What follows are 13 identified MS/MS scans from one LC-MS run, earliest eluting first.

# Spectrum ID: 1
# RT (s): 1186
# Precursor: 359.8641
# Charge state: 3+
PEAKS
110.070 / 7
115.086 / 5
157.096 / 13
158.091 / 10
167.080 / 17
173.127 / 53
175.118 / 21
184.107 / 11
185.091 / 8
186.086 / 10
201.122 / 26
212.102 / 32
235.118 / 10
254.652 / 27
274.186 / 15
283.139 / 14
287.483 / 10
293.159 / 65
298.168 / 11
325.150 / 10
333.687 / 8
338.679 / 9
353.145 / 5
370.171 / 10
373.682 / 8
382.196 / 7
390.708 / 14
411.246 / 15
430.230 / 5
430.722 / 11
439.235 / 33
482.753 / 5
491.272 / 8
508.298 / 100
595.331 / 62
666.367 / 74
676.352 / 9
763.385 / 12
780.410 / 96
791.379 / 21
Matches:
- ISPNASPHVR (high, 99%)
Modifications: none | Error: -2.1 ppm | Bond coverage: 9 of 9
Fragment annotation:
mz,ion
175.12,y1
274.19,y2
411.25,y3
508.30,y4
254.65,y4 2+
595.33,y5
298.17,y5 2+
666.37,y6
333.69,y6 2+
780.41,y7
390.71,y7 2+
439.24,y8 2+
293.16,y8 3+
482.75,y9 2+
201.12,b2
158.09,y1-NH3
491.27,y4-NH3
763.39,y7-NH3
382.20,y7-NH3 2+
430.23,y8-H2O 2+
430.72,y8-NH3 2+
173.13,a2
157.10,internal SP-CO
167.08,internal SP-H2O
184.11,internal PN-CO
185.09,internal SP
186.09,internal NA
212.10,internal PN
235.12,internal PH
283.14,internal PNA
370.17,internal SPNA
110.07,Imm-H

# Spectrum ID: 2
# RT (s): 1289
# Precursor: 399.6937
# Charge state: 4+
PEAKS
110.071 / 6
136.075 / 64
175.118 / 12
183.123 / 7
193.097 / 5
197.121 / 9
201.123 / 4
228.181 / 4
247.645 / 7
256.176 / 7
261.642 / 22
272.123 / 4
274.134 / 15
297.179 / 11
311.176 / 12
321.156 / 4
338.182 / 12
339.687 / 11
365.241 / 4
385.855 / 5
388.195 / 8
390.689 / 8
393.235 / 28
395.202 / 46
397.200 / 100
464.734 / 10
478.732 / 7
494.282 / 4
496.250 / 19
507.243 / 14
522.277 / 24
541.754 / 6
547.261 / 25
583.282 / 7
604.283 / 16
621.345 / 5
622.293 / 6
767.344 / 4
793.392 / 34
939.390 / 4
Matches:
- RVHEVGDYGSTGYR (high, 99%)
Modifications: none | Error: -2.0 ppm | Bond coverage: 12 of 13
Fragment annotation:
mz,ion
175.12,y1
338.18,y2
395.20,y3
496.25,y4
583.28,y5
256.18,b2
393.24,b3
197.12,b3 2+
522.28,b4
261.64,b4 2+
621.35,b5
311.18,b5 2+
339.69,b6 2+
793.39,b7
397.20,b7 2+
478.73,b8 2+
507.24,b9 2+
321.16,y2-NH3
622.29,y6-H2O
388.20,b7-H2O 2+
541.75,b10-H2O 2+
228.18,a2
365.24,a3
494.28,a4
272.12,internal VGD
110.07,Imm-H
136.08,Imm-Y

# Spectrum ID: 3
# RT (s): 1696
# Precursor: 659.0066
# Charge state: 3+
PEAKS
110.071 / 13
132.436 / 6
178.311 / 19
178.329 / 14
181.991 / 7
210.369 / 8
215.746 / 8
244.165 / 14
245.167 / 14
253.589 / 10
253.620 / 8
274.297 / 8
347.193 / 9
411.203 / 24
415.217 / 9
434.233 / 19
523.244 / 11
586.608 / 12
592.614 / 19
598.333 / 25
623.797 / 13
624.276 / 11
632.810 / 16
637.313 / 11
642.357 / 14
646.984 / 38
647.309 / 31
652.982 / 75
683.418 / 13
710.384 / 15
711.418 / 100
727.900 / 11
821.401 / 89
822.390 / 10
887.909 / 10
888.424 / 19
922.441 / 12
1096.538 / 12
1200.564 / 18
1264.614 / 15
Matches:
- RATPTALPASSTPSGSSSATK (fairly high, 90%)
Modifications: none | Error: -1.9 ppm | Bond coverage: 5 of 20
Fragment annotation:
mz,ion
637.31,y7
821.40,y9
411.20,y9 2+
922.44,y10
1264.61,y14
632.81,y14 2+
598.33,b6
711.42,b7
623.80,y14-H2O 2+
683.42,a7

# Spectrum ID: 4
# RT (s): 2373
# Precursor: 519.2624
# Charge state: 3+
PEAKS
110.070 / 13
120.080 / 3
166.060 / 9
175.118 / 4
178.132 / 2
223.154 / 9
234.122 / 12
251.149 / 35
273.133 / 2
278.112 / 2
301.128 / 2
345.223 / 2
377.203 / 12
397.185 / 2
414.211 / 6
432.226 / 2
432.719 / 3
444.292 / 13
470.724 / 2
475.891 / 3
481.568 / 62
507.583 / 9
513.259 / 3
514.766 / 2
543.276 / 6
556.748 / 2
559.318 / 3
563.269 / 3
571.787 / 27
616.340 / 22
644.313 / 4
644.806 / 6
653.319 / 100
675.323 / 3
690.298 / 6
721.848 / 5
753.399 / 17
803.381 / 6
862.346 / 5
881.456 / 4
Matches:
- LHYGGFQHGDVGLR (high, 99%)
Modifications: none | Error: -2.4 ppm | Bond coverage: 12 of 13
Fragment annotation:
mz,ion
175.12,y1
345.22,y3
444.29,y4
559.32,y5
616.34,y6
753.40,y7
377.20,y7 2+
881.46,y8
514.77,y9 2+
543.28,y10 2+
571.79,y11 2+
653.32,y12 2+
721.85,y13 2+
481.57,y13 3+
251.15,b2
414.21,b3
675.32,b6
803.38,b7
470.72,b8 2+
556.75,b10 2+
432.23,y8-H2O 2+
432.72,y8-NH3 2+
563.27,y11-NH3 2+
644.31,y12-H2O 2+
644.81,y12-NH3 2+
223.15,a2
513.26,parent-H2O 3+
273.13,internal HY-CO
278.11,internal YGG
301.13,internal HY
110.07,Imm-H
120.08,Imm-F

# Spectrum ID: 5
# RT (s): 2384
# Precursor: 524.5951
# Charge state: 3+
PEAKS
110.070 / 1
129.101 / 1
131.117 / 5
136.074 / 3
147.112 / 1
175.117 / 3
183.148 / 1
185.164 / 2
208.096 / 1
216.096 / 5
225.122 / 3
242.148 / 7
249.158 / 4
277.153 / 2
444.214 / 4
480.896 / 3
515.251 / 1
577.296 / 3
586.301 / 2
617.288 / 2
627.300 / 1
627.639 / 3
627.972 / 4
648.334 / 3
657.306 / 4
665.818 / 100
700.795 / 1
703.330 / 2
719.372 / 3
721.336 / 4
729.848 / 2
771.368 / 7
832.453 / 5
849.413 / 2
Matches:
- IQPC(nem)RPTFQNSR (fairly high, 90%)
Modifications: N-ethylmaleimide on C4 | Error: -2.5 ppm | Bond coverage: 5 of 11
Fragment annotation:
mz,ion
175.12,y1
849.41,y7
617.29,y9 2+
665.82,y10 2+
444.21,y10 3+
729.85,y11 2+
242.15,b2
657.31,y10-NH3 2+
721.34,y11-NH3 2+
225.12,b2-NH3

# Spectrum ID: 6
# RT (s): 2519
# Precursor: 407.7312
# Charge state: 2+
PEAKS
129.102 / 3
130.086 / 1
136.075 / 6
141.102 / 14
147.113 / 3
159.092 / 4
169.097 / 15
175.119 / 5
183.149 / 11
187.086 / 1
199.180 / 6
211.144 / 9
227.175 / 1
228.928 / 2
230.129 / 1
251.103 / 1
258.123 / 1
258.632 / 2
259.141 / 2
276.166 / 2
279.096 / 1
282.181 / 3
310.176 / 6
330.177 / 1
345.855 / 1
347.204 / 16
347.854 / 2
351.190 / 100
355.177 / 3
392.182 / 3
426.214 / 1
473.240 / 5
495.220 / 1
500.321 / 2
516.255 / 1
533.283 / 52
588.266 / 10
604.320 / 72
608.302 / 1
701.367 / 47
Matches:
- LPAWATR (high, 99%)
Modifications: none | Error: -2.3 ppm | Bond coverage: 6 of 6
Fragment annotation:
mz,ion
175.12,y1
276.17,y2
347.20,y3
533.28,y4
604.32,y5
701.37,y6
351.19,y6 2+
211.14,b2
282.18,b3
259.14,y2-NH3
330.18,y3-NH3
516.26,y4-NH3
258.63,y4-NH3 2+
183.15,a2
141.10,internal PA-CO
169.10,internal PA
230.13,internal AW-CO
258.12,internal AW
355.18,internal PAW
426.21,internal PAWA
159.09,Imm-W

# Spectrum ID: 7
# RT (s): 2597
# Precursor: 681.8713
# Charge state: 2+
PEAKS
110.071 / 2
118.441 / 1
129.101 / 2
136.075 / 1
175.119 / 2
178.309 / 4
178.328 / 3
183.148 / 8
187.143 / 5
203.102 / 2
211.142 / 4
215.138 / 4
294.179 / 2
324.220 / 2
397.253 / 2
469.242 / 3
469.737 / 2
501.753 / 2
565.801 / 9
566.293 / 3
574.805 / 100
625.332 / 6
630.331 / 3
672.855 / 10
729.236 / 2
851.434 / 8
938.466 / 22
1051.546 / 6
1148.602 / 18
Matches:
- LTPLSGNPADHLK (high, 99%)
Modifications: none | Error: -1.7 ppm | Bond coverage: 6 of 12
Fragment annotation:
mz,ion
397.25,y3
851.43,y8
938.47,y9
469.74,y9 2+
1051.55,y10
1148.60,y11
574.81,y11 2+
625.33,y12 2+
215.14,b2
129.10,y1-H2O
566.29,y5-NH3
565.80,y11-H2O 2+
294.18,b3-H2O
187.14,a2
183.15,internal PL-CO
211.14,internal PL
469.24,internal PLSGN
110.07,Imm-H

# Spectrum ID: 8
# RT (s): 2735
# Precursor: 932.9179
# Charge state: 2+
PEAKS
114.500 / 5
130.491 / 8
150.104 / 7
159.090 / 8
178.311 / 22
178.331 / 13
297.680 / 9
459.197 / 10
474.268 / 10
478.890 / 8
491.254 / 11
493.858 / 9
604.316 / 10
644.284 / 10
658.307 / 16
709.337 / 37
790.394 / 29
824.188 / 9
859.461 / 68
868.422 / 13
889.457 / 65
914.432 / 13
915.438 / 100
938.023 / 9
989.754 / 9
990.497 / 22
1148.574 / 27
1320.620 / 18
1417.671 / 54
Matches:
- DGTSSPGDSAMPASLTTNR (fairly high, 90%)
Modifications: none | Error: -3.0 ppm | Bond coverage: 6 of 18
Fragment annotation:
mz,ion
491.25,y4
859.46,y8
990.50,y9
1148.57,y11
1320.62,y13
1417.67,y14
709.34,y14 2+

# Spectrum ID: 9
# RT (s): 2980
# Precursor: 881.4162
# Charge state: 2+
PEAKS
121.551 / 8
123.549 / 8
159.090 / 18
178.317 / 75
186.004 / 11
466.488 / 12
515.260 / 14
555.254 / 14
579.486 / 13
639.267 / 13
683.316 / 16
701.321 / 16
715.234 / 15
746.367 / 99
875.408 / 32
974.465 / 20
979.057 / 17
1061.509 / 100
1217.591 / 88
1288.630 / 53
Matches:
- GETWAGVSVEPSTEQGK (fairly high, 90%)
Modifications: none | Error: -2.2 ppm | Bond coverage: 6 of 16
Fragment annotation:
mz,ion
746.37,y7
875.41,y8
974.47,y9
1061.51,y10
1217.59,y12
1288.63,y13
701.32,b7
683.32,b7-H2O
159.09,Imm-W

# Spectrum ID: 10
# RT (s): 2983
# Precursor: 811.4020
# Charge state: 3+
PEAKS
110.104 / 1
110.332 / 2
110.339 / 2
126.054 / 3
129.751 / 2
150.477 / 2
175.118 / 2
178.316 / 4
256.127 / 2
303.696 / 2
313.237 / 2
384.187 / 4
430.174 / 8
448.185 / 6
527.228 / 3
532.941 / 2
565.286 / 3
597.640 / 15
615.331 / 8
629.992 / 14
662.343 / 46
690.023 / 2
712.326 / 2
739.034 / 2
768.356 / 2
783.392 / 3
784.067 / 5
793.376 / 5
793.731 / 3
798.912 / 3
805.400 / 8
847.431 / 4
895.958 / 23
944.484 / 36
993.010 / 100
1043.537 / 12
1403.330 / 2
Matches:
- GAAM(ox)TPPPPPQGAAFPRPPSAGGMR (fairly high, 90%)
Modifications: oxidation on M4 | Error: -1.9 ppm | Bond coverage: 7 of 24
Fragment annotation:
mz,ion
175.12,y1
798.91,y16 2+
847.43,y17 2+
895.96,y18 2+
944.48,y19 2+
993.01,y20 2+
1043.54,y21 2+
448.19,b5
384.19,b5-CH4SO
430.17,b5-H2O
527.23,b6-H2O
805.40,parent-H2O 3+
256.13,internal PSA

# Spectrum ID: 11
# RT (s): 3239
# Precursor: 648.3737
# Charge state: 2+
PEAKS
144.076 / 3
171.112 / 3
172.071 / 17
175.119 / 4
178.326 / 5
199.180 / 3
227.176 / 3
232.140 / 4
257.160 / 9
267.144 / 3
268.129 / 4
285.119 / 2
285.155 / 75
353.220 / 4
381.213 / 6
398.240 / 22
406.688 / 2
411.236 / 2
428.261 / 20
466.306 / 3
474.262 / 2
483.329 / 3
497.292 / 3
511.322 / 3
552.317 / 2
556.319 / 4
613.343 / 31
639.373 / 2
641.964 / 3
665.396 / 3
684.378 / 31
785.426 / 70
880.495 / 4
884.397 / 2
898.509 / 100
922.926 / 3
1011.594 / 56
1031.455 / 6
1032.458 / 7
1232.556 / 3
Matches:
- NGLILTAGQPVGR (high, 99%)
Modifications: none | Error: -2.2 ppm | Bond coverage: 10 of 12
Fragment annotation:
mz,ion
175.12,y1
232.14,y2
428.26,y4
556.32,y5
613.34,y6
684.38,y7
785.43,y8
898.51,y9
1011.59,y10
172.07,b2
285.16,b3
398.24,b4
511.32,b5
411.24,y4-NH3
880.50,y9-H2O
497.29,y10-H2O 2+
267.14,b3-H2O
268.13,b3-NH3
381.21,b4-NH3
665.40,b7-H2O
144.08,a2
257.16,a3
483.33,a5
639.37,parent-H2O 2+
171.11,internal GL
199.18,internal LI-CO
227.18,internal LI

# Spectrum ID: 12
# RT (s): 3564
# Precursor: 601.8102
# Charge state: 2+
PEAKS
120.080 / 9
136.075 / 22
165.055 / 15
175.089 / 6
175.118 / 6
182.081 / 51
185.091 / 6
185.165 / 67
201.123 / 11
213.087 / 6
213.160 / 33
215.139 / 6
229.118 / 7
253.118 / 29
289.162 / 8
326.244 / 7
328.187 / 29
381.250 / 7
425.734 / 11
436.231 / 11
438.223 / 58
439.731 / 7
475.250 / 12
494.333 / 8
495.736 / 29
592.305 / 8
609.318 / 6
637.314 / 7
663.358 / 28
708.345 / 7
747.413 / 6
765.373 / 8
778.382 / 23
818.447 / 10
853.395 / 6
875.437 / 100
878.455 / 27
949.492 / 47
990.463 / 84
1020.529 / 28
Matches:
- VIDPDGGLFGGR (high, 99%)
Modifications: none | Error: -2.7 ppm | Bond coverage: 7 of 11
Fragment annotation:
mz,ion
175.12,y1
289.16,y3
436.23,y4
663.36,y7
778.38,y8
875.44,y9
438.22,y9 2+
990.46,y10
495.74,y10 2+
213.16,b2
328.19,b3
185.17,a2
185.09,internal DP-CO
201.12,internal ID-CO
213.09,internal DP
229.12,internal ID
120.08,Imm-F

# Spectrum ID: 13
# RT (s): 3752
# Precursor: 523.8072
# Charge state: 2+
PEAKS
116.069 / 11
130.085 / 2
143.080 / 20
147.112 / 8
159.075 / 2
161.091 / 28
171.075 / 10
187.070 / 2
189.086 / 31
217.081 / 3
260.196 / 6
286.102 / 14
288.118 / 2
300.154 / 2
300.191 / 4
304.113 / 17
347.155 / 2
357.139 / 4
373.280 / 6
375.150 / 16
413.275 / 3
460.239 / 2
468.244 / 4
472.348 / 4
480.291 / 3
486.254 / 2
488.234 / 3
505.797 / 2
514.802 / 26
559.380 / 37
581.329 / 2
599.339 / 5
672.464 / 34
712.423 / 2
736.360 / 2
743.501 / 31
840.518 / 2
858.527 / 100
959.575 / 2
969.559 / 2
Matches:
- STDAISVLIK (high, 99%)
Modifications: none | Error: -2.0 ppm | Bond coverage: 9 of 9
Fragment annotation:
mz,ion
147.11,y1
260.20,y2
373.28,y3
472.35,y4
559.38,y5
672.46,y6
743.50,y7
858.53,y8
959.58,y9
480.29,y9 2+
189.09,b2
304.11,b3
375.15,b4
488.23,b5
130.09,y1-NH3
840.52,y8-H2O
171.08,b2-H2O
286.10,b3-H2O
357.14,b4-H2O
161.09,a2
347.16,a4
460.24,a5
514.80,parent-H2O 2+
159.08,internal DA-CO
187.07,internal DA
217.08,internal TD
288.12,internal TDA
300.15,internal DAI
300.19,internal ISV
413.28,internal ISVL

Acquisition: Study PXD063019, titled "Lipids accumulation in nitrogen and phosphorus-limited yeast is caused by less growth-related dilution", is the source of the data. Species in the dataset: Yarrowia lipolytica and Rhodotorula toruloides. The study tests whether lipid accumulation in nitrogen- or phosphorus-limited oleaginous yeasts comes from higher lipid biosynthetic flux or from less dilution by growth, using 13C-glucose tracing and quantitative proteomics in Rhodotorula toruloides and Yarrowia lipolytica. These runs are label-free, absolute-quantification proteomics of R. toruloides lysate spiked with the UPS2 standard and fractionated by reverse-phase HPLC. The sample: strain: IFO0880; material: cells; method: label-free data-dependent acquisition, Orbitrap Fusion Lumos. Digestion of the proteins employed trypsin. Fragmentation | HCD.